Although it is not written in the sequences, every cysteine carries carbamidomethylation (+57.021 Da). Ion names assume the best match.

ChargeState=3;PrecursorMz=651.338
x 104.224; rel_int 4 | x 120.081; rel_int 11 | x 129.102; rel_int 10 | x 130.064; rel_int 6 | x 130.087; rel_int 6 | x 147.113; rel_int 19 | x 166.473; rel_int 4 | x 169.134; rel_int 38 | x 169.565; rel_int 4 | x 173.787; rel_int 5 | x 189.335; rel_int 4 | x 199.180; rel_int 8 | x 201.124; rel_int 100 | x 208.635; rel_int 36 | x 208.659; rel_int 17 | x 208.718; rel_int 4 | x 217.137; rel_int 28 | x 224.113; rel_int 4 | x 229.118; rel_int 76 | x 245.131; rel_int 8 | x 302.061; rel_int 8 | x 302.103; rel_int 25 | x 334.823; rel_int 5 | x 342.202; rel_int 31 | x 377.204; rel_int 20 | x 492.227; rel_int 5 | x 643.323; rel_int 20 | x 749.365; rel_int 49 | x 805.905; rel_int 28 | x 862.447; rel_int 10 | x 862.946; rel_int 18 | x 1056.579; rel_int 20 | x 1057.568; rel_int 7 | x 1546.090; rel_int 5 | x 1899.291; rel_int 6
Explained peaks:
| m/z | ion |
|---|---|
| 147.113 | y1 +K |
| 377.204 | y3 +TE |
| 492.227 | y4 +D |
| 643.323 | y10(2+) |
| 749.365 | y12(2+) +PD |
| 805.905 | y13(2+) +L |
| 862.447 | y14(2+) +I |
| 229.118 | b2 +DL |
| 342.202 | b3 +I |
| 129.102 | y1-H2O |
| 130.087 | y1-NH3 |
| 201.124 | a2 |
| 120.081 | imm(F) |
| 862.946 | y14(2+) iso1 |
Candidates:
1) DLILPDFRDYVIDTEK: 90%
Mods: none | Molecular formula: C89H138N20O29 | Backbone bonds with an ion: 7 of 15 | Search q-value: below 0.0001 | Source protein: Probable phosphoketolase (BSQ49_05445, A0A3Q8CC37) | Position in protein: 371-386 | Species: Liquorilactobacillus hordei | Observed mass: 1950.992 Da

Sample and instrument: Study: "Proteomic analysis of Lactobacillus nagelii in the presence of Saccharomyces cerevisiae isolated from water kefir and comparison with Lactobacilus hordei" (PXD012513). Recorded for this sample: organism: Liquorilactobacillus hordei; strain: TMW 1.1822; material: whole culture cells; treatment: none (single culture); time: 10 hour; medium: water kefir medium. Peptides were produced with trypsin as the protease. MS2 spectra: HCD, acquired on Q Exactive HF.